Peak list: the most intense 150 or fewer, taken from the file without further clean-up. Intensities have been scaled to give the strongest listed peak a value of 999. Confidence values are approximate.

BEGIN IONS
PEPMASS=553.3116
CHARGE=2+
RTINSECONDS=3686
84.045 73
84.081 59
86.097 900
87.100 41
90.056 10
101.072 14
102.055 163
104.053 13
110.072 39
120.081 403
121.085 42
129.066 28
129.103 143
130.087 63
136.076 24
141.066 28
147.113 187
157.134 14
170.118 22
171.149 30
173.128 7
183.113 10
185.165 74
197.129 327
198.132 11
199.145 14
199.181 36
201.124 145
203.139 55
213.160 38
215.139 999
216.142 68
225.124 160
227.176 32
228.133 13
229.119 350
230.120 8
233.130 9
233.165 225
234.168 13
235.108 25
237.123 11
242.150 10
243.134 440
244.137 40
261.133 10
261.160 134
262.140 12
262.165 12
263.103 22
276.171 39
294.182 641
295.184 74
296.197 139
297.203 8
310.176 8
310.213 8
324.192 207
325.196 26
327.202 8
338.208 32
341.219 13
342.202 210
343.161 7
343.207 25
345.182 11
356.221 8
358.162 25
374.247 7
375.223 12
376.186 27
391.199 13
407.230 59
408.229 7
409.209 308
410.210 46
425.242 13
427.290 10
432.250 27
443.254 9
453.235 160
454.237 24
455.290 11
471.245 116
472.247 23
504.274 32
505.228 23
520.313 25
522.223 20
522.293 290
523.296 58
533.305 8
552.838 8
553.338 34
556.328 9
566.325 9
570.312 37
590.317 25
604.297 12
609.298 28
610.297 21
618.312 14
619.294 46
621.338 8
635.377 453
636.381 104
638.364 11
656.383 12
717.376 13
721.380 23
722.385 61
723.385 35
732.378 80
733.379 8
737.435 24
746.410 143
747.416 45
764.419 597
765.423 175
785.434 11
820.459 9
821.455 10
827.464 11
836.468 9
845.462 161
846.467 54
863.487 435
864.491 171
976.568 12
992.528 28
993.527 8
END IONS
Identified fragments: immonium E-H2O = 84.045, immonium K-NH3 = 84.081, immonium L/I = 86.097, immonium L/I isotope = 87.100, a(1) = 102.055, immonium F = 120.081, immonium F isotope = 121.085, y(1)-H2O = 129.103, y(1)-NH3 = 130.087, y(1) = 147.113, internal LV-CO = 185.165, internal LL-CO = 199.181, internal VE-CO = 201.124, internal LV = 213.160, a(2) = 215.139, a(2) isotope = 216.142, b(2)-H2O = 225.124, internal LL = 227.176, internal VE = 229.119, internal VE isotope = 230.120, internal DF-CO = 235.108, b(2) = 243.134, b(2) isotope = 244.137, internal DF = 263.103, y(2)-H2O = 276.171, y(2) = 294.182, y(2) isotope = 295.184, b(3)-H2O = 324.192, b(3)-H2O isotope = 325.196, internal ELL-H2O = 338.208, b(3) = 342.202, b(3) isotope = 343.207, internal ELL = 356.221, internal LDF = 376.186, y(3)-H2O = 391.199, y(3) = 409.209, y(3) isotope = 410.210, y(7)^2 = 432.250, a(4) = 443.254, b(4)-H2O = 453.235, b(4)-H2O isotope = 454.237, internal LVEL = 455.290, b(4) = 471.245, b(4) isotope = 472.247, y(4) = 522.293, y(4) isotope = 523.296, y(5) = 635.377, y(5) isotope = 636.381, y(6)-H2O = 746.410, y(6)-H2O isotope = 747.416, y(6) = 764.419, y(6) isotope = 765.423, y(7) = 863.487, y(7) isotope = 864.491, y(8) = 976.568
Putative peptide: ELVELLDFK (prob. 99%)
Mods: none
Precursor error: +1.8 ppm
Intensity explained: 79%
Cleavages seen: 8 of 8
From protein: dTTP/UTP pyrophosphatase (plu4068, Q7N035)
Residues: 15-23
Organism: Photorhabdus laumondii
Precursor neutral mass: 1104.609 Da
Order not shown by the fragments: none

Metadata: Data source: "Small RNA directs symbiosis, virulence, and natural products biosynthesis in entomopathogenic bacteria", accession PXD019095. Sample: Photorhabdus laumondii. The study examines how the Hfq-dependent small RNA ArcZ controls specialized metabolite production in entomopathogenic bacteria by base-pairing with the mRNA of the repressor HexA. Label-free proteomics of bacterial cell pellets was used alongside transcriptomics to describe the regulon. Cell pellets lysed in deoxycholate buffer, reduced with TCEP, alkylated with chloroacetamide, trypsin digested, desalted on C18 spin columns; nanoLC C18 30 min gradient on Q Exactive Plus, label-free quantification. enzyme=trypsin.